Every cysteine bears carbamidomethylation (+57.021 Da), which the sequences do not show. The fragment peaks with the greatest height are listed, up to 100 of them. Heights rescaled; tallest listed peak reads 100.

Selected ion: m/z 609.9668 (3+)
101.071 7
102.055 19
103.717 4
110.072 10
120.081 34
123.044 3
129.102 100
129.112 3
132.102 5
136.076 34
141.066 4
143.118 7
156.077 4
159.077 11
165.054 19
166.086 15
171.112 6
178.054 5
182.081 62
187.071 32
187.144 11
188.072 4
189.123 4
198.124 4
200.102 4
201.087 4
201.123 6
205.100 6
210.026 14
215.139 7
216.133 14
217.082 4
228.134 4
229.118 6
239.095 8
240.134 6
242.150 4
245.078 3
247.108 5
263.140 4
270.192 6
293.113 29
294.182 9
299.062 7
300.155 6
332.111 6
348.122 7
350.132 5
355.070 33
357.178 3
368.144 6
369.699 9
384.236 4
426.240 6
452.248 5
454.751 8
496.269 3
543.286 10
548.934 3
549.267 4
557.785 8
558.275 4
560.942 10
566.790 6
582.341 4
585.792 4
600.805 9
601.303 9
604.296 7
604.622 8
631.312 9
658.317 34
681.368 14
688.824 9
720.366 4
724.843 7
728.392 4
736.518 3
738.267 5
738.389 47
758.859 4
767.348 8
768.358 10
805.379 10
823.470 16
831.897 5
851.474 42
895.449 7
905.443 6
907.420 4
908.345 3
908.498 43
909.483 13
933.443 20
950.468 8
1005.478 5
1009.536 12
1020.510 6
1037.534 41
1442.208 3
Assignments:
- Imm-Q, 101.071
- Imm-E, 102.055
- Imm-F, 120.081
- a1, 129.112
- y1, 166.086
- b5-H2O²⁺, 263.140
- y2, 294.182
- y4, 452.248
- b5, 543.286
- y5-H2O, 549.267
- b10-H2O²⁺, 557.785
- b10-NH3²⁺, 558.275
- b10²⁺, 566.790
- y10²⁺, 585.792
- prec-NH3³⁺, 604.296
- b11²⁺, 631.312
- b6, 658.317
- b12²⁺, 688.824
- b14-H2O²⁺, 758.859
- y7, 767.348
- b7, 805.379
- b15²⁺, 831.897
- y8, 895.449
- a8, 905.443
- b8, 933.443
Sequence: RGLSEDFQKAEDASKF
Estimated probability: 99%
Precursor mass error: -0.7 ppm
Bonds covered: 10 of 15
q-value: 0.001
Protein: Neurochondrin (NCDN, Q9UBB6)
Location: 223-238
Residues the ladder does not order: R1-E5, A13-S14

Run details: This sample is of Homo sapiens origin. Conditions of this sample: material: prefrontal cortex, sarkosyl-insoluble filament extract; clinical group: FTLD-TDP type C; extract: sarkosyl-insoluble, chymotrypsin digest; fraction: 1. The sample was digested using chymotrypsin. Instrument: Q Exactive Plus; fragmentation: HCD.